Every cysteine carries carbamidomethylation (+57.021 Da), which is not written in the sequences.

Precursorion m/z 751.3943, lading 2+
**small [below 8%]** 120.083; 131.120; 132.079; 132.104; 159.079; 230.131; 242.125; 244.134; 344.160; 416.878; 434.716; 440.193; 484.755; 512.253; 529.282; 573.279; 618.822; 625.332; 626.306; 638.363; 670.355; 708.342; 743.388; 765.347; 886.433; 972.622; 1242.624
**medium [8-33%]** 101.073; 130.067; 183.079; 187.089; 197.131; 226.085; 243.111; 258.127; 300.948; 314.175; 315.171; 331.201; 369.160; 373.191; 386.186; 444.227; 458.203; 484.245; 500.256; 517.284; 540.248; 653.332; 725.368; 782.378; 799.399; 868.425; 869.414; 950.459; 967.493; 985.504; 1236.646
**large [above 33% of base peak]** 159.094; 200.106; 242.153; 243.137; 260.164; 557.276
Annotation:
132.104 y1
260.164 y2
331.201 y3
517.284 y4
243.111 b2
344.160 b3
458.203 b4
557.276 b5
670.355 b6
799.399 b7
886.433 b8
985.504 b9
1242.624 b11
242.153 y2-H2O
243.137 y2-NH3
314.175 y3-NH3
500.256 y4-NH3
226.085 b2-NH3
440.193 b4-H2O
540.248 b5-NH3
653.332 b6-NH3
782.378 b7-NH3
868.425 b8-H2O
869.414 b8-NH3
967.493 b9-H2O
200.106 internal AQ
230.131 internal WA-CO
258.127 internal WA
315.171 internal TNV
373.191 internal SVW
386.186 internal WAQ
444.227 internal SVWA
101.073 imm Q
159.094 imm W
Leading candidate: NQTNVLESVWAQI
Chance of being right: 0.99
Calculated mass: 1500.7573 Da
Precursor mass error: +11.2 ppm
Cleavages seen: 11 of 12
Observed mass: 1500.774 Da

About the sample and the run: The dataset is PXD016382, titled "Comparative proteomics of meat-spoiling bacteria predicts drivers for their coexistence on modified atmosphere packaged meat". The sample: material: bacterial cells; medium: meat simulation medium; time: exponential growth phase. The proteins underwent trypsin digestion. Tandem mass spectra were obtained on Q Exactive HF-X by means of HCD fragmentation.